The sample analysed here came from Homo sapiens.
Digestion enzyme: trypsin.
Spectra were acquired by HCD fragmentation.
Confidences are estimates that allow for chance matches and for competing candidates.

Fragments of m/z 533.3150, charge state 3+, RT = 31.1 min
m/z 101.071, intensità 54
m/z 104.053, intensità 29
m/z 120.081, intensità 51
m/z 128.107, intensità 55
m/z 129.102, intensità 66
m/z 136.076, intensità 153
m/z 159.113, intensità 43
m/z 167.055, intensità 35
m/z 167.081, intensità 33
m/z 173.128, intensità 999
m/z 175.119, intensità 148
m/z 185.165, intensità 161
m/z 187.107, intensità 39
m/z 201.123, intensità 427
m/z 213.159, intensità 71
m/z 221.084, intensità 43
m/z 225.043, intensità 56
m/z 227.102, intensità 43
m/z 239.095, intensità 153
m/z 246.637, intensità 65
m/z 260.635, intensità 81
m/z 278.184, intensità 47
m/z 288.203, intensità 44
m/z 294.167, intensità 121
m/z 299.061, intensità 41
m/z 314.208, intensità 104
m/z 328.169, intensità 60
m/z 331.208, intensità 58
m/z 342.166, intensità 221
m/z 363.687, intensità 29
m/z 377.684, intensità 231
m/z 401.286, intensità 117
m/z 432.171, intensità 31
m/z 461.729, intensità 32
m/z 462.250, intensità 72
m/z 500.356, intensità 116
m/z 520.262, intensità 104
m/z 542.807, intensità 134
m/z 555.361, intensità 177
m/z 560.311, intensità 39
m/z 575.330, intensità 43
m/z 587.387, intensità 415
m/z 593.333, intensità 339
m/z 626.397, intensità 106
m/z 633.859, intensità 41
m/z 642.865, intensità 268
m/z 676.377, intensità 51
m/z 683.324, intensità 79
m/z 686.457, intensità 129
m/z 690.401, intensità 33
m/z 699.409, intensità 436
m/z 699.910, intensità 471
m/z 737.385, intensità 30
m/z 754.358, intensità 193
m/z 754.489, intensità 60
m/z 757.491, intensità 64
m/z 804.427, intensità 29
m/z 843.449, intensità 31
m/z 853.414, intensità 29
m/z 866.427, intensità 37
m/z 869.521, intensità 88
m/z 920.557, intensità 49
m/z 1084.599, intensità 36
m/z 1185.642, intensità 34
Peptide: SILVTSQDKAPAVIR (confidence 99%)
Monoisotopic mass: 1596.9199 Da
Precursor mass error: +2.0 ppm
Matched intensity: 56%
Backbone bonds with an ion: 10 of 14
Source protein: Ral guanine nucleotide dissociation stimulator (RALGDS, Q12967)
Protein positions: 816-830
Precursor neutral mass: 1596.923 Da
Stretches of unproven order: S1-I2, S6-Q7, P11-V13
Peak identities: 101.071 = imm(Q), 173.128 = a_2, 175.119 = y_1, 185.165 = int. LV-28, 201.123 = b_2, 213.159 = int. LV, 278.184 = y_5^2+, 288.203 = y_2, 314.208 = b_3, 432.171 = int. TSQD, 542.807 = y_10^2+, 555.361 = y_5, 593.333 = y_11^2+, 626.397 = y_6, 633.859 = y_12-18^2+, 642.865 = y_12^2+, 690.401 = y_13-18^2+, 699.409 = y_13^2+, 699.910 = y_13^2+ 13C, 754.489 = y_7, 869.521 = y_8, 1084.599 = y_10